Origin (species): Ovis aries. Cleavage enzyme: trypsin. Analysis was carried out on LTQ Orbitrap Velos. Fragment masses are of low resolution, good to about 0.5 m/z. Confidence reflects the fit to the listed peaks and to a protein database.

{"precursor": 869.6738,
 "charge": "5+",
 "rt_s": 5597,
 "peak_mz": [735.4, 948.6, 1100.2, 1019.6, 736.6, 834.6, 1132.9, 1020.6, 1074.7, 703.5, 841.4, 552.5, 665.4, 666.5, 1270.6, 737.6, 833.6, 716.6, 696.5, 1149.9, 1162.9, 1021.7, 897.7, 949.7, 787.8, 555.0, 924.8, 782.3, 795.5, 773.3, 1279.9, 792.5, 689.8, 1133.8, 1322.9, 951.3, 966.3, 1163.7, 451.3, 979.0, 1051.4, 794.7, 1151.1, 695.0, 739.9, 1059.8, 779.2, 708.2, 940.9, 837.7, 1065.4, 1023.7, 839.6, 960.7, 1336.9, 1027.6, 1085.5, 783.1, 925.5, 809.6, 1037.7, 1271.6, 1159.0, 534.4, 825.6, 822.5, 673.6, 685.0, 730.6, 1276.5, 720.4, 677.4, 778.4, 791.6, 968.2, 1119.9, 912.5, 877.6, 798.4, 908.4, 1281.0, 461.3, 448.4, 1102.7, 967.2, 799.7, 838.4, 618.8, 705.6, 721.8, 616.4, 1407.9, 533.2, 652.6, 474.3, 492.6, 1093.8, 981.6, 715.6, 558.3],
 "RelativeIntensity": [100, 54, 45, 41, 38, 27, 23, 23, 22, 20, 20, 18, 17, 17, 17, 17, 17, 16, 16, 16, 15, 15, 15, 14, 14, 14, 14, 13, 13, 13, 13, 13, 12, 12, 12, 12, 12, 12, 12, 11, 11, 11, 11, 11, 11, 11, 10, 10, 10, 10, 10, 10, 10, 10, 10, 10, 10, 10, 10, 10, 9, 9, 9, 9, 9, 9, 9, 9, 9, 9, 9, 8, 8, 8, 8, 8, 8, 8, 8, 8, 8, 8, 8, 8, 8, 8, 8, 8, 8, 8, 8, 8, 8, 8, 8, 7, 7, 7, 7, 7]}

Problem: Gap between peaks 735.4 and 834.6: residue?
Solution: They sit 99.2 apart, and that matches valine (V) (residue mass 99.1).

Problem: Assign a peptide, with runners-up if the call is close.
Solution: LLSHTLLVTLAC(cam)HLPNDFTPAVHASLDKFLANVSTVLTSK
Reliability: 0.99

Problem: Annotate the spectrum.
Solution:
* 448.4 = y4
* 451.3 = b4
* 534.4 = b5-H2O
* 552.5 = b5
* 665.4 = b6
* 730.6 = b13++
* 735.4 = y7
* 736.6 = y7 isotope
* 778.4 = b7
* 834.6 = y8
* 877.6 = b8
* 948.6 = y9
* 949.7 = y9 isotope
* 960.7 = b9-H2O
* 1019.6 = y10
* 1020.6 = y10 isotope
* 1023.7 = b18++
* 1051.4 = y20++
* 1132.9 = y11
* 1133.8 = y11 isotope
* 1162.9 = b11
* 1163.7 = b11 isotope
* 1276.5 = b23++
* 1279.9 = y12
* 1281.0 = y12 isotope
* 1322.9 = b12
* 1407.9 = y13

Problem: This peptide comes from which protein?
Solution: Uncharacterized protein (LOC101108797, A0AC11C064), residues 119 to 158; number of other genes with the same peptide: 2.

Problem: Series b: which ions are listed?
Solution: b4, b5, b6, b7, b8, b11, b12, b13, b18 and b23.

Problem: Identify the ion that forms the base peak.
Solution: That peak, m/z 735.4, is y7: the last 7 residues (STVLTSK), charge 1+.

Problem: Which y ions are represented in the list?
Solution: y4, y7, y8, y9, y10, y11, y12, y13 and y20.